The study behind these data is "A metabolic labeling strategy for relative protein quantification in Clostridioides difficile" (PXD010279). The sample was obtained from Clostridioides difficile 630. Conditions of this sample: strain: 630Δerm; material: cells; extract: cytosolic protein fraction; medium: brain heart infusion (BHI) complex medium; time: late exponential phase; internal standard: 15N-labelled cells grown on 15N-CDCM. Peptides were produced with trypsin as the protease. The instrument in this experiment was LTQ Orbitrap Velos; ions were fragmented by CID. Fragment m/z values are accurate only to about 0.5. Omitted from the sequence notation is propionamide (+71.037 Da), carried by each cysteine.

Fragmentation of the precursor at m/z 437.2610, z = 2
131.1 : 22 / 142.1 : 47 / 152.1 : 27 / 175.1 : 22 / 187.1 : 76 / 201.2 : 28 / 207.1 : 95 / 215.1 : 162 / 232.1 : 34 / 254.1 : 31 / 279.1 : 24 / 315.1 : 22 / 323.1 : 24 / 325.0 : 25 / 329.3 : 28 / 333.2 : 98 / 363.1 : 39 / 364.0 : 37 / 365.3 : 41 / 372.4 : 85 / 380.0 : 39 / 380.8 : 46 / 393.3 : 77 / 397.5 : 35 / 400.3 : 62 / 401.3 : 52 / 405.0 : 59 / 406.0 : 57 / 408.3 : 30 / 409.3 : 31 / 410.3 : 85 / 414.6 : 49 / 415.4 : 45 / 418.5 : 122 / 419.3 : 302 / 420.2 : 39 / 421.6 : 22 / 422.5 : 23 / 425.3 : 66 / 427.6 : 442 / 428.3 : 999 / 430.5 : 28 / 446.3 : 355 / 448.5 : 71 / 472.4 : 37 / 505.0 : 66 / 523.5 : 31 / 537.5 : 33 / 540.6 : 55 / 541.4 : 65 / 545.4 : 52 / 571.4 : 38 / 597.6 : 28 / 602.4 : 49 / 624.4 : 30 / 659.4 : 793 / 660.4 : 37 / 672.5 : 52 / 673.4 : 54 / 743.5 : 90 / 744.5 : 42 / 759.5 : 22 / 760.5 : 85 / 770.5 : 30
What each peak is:
- 175.1: y1 +R
- 232.1: y2 +G
- 333.2: y3 +T
- 446.3: y4 +L
- 545.4: y5 +V
- 602.4: y6 +G
- 659.4: y7 +G
- 760.5: y8 +T
- 329.3: b4
- 541.4: b6 +VL
- 743.5: y8-NH3
- 254.1: b3-H2O
- 410.3: b5-H2O
- 624.4: b7-H2O
- 187.1: a2
- 400.3: a5
- 215.1: b2 or y2-NH3
- 660.4: y7 13C
- 744.5: y8-NH3 13C
Candidates:
* LTGGVLTGR | 99%
PTMs: none
Elemental formula: C37H68N12O12
Monoisotopic mass: 872.5080 Da
Mass error: -0.6 ppm
Intensity explained: 38%
Backbone bonds with an ion: 8 of 8
Taxon: Clostridioides difficile
Measured neutral mass: 872.507 Da